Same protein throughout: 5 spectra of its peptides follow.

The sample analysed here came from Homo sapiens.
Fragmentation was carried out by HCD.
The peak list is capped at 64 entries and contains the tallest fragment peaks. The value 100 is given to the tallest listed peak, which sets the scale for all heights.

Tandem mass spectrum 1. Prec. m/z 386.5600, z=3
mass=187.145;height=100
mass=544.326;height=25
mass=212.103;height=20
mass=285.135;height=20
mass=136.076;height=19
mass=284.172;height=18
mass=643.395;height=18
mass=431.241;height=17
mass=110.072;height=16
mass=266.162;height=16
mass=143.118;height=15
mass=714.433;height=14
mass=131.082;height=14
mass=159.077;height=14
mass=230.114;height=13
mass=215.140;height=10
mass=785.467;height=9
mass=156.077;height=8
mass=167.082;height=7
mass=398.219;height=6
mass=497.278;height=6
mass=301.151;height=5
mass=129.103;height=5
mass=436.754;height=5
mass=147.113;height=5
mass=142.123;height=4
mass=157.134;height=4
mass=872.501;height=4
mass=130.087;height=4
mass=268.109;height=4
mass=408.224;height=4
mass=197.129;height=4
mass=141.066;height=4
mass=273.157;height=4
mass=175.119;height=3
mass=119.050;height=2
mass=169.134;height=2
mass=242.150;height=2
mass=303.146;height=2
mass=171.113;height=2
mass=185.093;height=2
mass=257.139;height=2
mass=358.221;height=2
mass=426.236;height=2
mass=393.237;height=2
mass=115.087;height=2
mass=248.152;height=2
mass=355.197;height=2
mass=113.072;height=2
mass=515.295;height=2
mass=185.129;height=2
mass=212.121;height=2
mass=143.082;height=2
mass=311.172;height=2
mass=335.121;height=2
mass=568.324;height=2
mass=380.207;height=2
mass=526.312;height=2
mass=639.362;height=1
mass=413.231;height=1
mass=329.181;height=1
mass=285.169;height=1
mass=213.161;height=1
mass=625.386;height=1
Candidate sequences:
#1 TLASAAVLFHK (0.99)
Matched peaks: {"110.072": "imm. H", "115.087": "AA-CO internal", "129.103": "y1-H2O+", "130.087": "y1-NH3+", "131.082": "AS-CO internal", "141.066": "AS-H2O internal", "143.082": "AA internal", "143.118": "AV-CO internal", "147.113": "y1+", "157.134": "LA-CO internal", "159.077": "AS internal", "171.113": "AV internal", "185.129": "LA internal", "187.145": "a2+", "197.129": "b2-H2O+", "212.103": "ASA-H2O internal", "213.161": "VL internal", "215.140": "b2+", "230.114": "ASA internal", "242.150": "AAV internal", "257.139": "FH-CO internal", "266.162": "y2-H2O+", "284.172": "y2+", "285.135": "FH internal", "301.151": "ASAA internal", "329.181": "SAAV internal", "355.197": "b4-H2O+", "393.237": "y7++", "398.219": "LFH internal", "413.231": "y3-H2O+", "426.236": "b5-H2O+", "431.241": "y3+", "436.754": "y8++", "497.278": "b6-H2O+", "526.312": "y4-H2O+", "544.326": "y4+", "643.395": "y5+", "714.433": "y6+", "785.467": "y7+", "872.501": "y8+"}

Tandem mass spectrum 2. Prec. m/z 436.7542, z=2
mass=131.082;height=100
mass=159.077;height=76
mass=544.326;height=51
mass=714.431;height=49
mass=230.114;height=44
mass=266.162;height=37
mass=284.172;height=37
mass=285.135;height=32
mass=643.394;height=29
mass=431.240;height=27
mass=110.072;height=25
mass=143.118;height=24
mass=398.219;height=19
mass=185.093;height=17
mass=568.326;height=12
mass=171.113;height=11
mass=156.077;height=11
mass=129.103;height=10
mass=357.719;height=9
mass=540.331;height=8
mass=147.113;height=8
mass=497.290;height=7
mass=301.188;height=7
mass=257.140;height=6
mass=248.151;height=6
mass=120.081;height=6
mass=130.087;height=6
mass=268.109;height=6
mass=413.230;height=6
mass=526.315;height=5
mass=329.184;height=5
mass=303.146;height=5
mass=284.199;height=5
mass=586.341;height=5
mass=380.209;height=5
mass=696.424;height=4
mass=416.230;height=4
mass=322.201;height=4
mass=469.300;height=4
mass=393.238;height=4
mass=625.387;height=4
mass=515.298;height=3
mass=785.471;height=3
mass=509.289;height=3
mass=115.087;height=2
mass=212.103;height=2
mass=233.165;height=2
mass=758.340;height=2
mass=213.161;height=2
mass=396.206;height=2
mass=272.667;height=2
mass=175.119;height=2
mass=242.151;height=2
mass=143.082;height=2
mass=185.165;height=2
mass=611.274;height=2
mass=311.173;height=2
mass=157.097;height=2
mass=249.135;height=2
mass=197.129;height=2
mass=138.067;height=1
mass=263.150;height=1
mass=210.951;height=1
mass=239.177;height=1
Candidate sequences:
#1 SAAVLFHK (0.99)
Matched peaks: {"110.072": "imm. H", "115.087": "AA-CO internal", "120.081": "imm. F", "129.103": "y1-H2O+", "130.087": "y1-NH3+", "131.082": "a2+", "143.082": "AA internal", "143.118": "AV-CO internal", "147.113": "y1+", "159.077": "b2+", "171.113": "AV internal", "185.165": "VL-CO internal", "212.103": "b3-H2O+", "213.161": "VL internal", "230.114": "b3+", "242.151": "AAV internal", "257.140": "FH-CO internal", "266.162": "y2-H2O+", "272.667": "y4++", "284.172": "y2+", "284.199": "AVL internal", "285.135": "FH internal", "301.188": "a4+", "311.173": "b4-H2O+", "322.201": "y5++", "329.184": "b4+", "357.719": "y6++", "393.238": "y7++", "398.219": "LFH internal", "413.230": "y3-H2O+", "431.240": "y3+", "497.290": "VLFH internal", "526.315": "y4-H2O+", "544.326": "y4+", "643.394": "y5+", "714.431": "y6+", "785.471": "y7+"}

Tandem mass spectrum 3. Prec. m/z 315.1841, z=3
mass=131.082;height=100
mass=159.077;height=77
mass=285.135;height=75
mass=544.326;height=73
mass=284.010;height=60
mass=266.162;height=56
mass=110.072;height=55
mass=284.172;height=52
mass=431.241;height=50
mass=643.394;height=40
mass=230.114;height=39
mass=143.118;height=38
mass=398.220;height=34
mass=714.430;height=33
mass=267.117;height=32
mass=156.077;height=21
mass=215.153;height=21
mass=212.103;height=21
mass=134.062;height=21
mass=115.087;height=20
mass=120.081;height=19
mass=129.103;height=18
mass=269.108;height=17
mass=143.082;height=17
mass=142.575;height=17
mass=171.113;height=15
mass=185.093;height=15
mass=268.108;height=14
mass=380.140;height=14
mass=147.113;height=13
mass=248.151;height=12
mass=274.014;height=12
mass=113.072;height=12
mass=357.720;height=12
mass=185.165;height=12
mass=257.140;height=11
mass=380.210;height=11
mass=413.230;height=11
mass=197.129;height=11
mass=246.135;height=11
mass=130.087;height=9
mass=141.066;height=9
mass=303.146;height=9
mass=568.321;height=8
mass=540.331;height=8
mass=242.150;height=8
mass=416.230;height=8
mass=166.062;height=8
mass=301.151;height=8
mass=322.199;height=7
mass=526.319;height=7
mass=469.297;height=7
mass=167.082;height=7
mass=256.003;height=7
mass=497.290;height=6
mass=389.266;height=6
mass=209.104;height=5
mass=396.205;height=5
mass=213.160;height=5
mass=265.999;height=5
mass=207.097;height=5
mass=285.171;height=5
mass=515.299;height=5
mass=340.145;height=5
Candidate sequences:
#1 ASAAVLFHK (0.99)
Matched peaks: {"110.072": "imm. H", "115.087": "AA-CO internal", "120.081": "imm. F", "129.103": "y1-H2O+", "130.087": "y1-NH3+", "131.082": "a2+", "141.066": "b2-H2O+", "143.082": "AA internal", "143.118": "AV-CO internal", "147.113": "y1+", "159.077": "b2+", "171.113": "AV internal", "185.165": "VL-CO internal", "212.103": "b3-H2O+", "213.160": "VL internal", "230.114": "b3+", "242.150": "AAV internal", "257.140": "FH-CO internal", "266.162": "y2-H2O+", "284.172": "y2+", "285.135": "FH internal", "301.151": "b4+", "322.199": "y5++", "357.720": "y6++", "398.220": "LFH internal", "413.230": "y3-H2O+", "431.241": "y3+", "497.290": "VLFH internal", "544.326": "y4+", "643.394": "y5+", "714.430": "y6+"}

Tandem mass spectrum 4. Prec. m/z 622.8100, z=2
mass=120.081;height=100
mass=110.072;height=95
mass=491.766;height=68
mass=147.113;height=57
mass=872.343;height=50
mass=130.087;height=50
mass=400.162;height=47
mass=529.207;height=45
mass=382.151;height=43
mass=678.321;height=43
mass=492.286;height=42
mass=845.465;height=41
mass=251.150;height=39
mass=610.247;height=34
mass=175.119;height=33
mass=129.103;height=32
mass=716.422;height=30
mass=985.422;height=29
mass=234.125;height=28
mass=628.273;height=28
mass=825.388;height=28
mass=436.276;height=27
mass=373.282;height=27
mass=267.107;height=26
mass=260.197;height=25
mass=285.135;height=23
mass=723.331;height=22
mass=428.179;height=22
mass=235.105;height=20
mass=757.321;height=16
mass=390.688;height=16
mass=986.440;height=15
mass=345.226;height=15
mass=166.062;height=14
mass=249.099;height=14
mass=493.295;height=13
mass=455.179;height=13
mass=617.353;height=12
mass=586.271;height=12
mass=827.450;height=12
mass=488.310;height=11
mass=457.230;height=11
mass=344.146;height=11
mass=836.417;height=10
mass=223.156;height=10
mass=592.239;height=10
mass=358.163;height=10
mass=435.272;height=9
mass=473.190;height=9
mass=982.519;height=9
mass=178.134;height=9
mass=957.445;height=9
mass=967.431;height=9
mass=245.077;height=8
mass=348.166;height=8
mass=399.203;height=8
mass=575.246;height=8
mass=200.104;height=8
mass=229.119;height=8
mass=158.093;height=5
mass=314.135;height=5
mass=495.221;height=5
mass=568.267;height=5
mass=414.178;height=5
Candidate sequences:
#1 DFHEVEDLIK (0.90)
Matched peaks: {"110.072": "imm. H", "120.081": "imm. F", "129.103": "y1-H2O+", "130.087": "y1-NH3+", "147.113": "y1+", "229.119": "EV internal", "245.077": "ED internal", "249.099": "HE-H2O internal", "260.197": "y2+", "267.107": "HE internal", "285.135": "FH internal", "344.146": "VED internal", "358.163": "EVE internal", "373.282": "y3+", "382.151": "b3-H2O+", "400.162": "b3+", "414.178": "FHE internal", "457.230": "VEDL internal", "473.190": "EVED internal", "488.310": "y4+", "491.766": "y8++", "495.221": "HEVE internal", "529.207": "b4+", "617.353": "y5+", "628.273": "b5+", "716.422": "y6+", "757.321": "b6+", "827.450": "y7-H2O+", "845.465": "y7+", "872.343": "b7+", "982.519": "y8+", "985.422": "b8+"}

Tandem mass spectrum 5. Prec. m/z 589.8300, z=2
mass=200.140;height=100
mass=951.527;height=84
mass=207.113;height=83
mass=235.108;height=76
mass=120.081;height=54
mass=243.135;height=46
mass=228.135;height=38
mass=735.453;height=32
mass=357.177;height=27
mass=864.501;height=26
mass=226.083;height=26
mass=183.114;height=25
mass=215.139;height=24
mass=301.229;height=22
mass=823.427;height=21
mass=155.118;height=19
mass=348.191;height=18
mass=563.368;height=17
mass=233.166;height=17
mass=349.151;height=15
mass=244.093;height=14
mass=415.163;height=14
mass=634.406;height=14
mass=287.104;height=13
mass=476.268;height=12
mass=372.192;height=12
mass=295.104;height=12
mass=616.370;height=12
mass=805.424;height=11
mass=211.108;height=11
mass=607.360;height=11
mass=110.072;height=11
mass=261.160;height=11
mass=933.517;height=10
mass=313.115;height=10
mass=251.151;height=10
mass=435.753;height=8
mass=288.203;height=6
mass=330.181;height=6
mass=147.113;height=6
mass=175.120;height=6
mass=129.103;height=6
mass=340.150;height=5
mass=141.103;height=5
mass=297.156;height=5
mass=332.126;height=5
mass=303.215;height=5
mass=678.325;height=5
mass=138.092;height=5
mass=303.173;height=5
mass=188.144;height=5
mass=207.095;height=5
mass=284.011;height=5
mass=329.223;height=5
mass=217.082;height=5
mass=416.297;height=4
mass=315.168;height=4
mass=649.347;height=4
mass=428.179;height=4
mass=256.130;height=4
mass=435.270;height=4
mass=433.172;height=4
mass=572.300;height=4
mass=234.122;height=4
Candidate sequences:
#1 NLSETAFIRK (0.99)
Matched peaks: {"120.081": "imm. F", "129.103": "y1-H2O+", "147.113": "y1+", "200.140": "a2+", "211.108": "b2-NH3+", "228.135": "b2+", "297.156": "b3-H2O+", "303.215": "y2+", "315.168": "b3+", "416.297": "y3+", "476.268": "y8++", "563.368": "y4+", "634.406": "y5+", "735.453": "y6+", "864.501": "y7+", "933.517": "y8-H2O+", "951.527": "y8+"}

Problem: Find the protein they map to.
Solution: Phenazine biosynthesis-like domain-containing protein (PBLD, P30039).

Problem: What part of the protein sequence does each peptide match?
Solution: NLSETAFIRK (43-52), TLASAAVLFHK (83-93), ASAAVLFHK (85-93), SAAVLFHK (86-93), DFHEVEDLIK (132-141).

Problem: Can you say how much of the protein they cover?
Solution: Residues covered: 31; residues in the protein: 288; coverage: 11%.